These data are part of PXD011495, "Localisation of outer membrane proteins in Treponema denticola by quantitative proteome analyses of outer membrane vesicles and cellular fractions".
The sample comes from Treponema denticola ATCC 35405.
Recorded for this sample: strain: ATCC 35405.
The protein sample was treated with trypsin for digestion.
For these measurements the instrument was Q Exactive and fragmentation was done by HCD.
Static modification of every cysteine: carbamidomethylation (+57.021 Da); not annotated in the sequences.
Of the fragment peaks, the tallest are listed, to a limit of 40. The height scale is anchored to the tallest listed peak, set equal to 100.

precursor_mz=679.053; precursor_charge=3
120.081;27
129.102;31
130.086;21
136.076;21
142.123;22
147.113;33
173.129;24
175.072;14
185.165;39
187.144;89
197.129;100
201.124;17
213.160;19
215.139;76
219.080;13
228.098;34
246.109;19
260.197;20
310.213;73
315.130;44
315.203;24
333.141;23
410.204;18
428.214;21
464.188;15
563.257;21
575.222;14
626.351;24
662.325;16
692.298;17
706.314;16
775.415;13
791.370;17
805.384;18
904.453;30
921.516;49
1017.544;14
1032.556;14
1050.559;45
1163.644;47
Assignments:
* 147.113 = y1 +K
* 260.197 = y2 +L
* 921.516 = y9
* 1050.559 = y10 +E
* 1163.644 = y11 +I
* 215.139 = b2 +IT
* 129.102 = y1-H2O
* 130.086 = y1-NH3
* 1032.556 = y10-H2O
* 197.129 = b2-H2O
* 310.213 = b3-H2O
* 187.144 = a2
* 173.129 = int SI-CO
* 175.072 = int SS
* 185.165 = int LV-CO
* 201.124 = int SI
* 213.160 = int LV
* 228.098 = int SSA-H2O
* 246.109 = int SSA
* 333.141 = int SSAS
Putative IDs: {"ITLVSSASIIEGGPHDVVLK": "90%"}
Theoretical neutral mass: 2034.1361 Da
Intensity explained: 66%
Cleavages seen: 6 of 19
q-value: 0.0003
Source protein: Inosine-5'-monophosphate dehydrogenase (guaB, Q73JB0)
Residues whose order the peaks leave open: I1-T2, L3-I9, G12-V18